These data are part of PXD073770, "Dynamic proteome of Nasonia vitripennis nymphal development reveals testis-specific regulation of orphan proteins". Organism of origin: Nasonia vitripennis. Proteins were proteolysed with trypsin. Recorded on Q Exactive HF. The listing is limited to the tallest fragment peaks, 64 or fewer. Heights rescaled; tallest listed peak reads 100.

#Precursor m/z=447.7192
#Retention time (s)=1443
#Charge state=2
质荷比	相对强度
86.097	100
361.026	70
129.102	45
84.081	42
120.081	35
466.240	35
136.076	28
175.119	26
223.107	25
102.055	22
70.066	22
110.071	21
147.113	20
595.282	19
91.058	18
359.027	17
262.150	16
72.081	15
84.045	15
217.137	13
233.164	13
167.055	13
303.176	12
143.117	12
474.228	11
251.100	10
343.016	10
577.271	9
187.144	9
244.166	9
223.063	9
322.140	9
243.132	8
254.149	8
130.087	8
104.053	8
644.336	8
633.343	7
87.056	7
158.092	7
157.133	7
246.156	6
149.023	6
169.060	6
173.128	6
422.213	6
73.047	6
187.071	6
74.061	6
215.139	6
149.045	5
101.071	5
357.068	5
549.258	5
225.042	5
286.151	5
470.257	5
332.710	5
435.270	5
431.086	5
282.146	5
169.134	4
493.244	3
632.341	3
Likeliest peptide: EGLEYQR - highly likely, 85%; or SYAVPDSR - less likely, 10%
The evidence is split between these peptides.
Explained intensity: 33%; Backbone bonds with an ion: 5 of 6; Order not fixed by the main ion series: E1-G2
Peak assignments (best match): immonium E-H2O (84.045) | immonium L/I (86.097) | immonium Q (101.071) | a1 (102.055) | immonium Y (136.076) | y1-NH3 (158.092) | b2-H2O (169.060) | y1 (175.119) | b2 (187.071) | b3-H2O (282.146) | y2-NH3 (286.151) | y2 (303.176) | y3 (466.240) | y4-H2O (577.271) | y4 (595.282)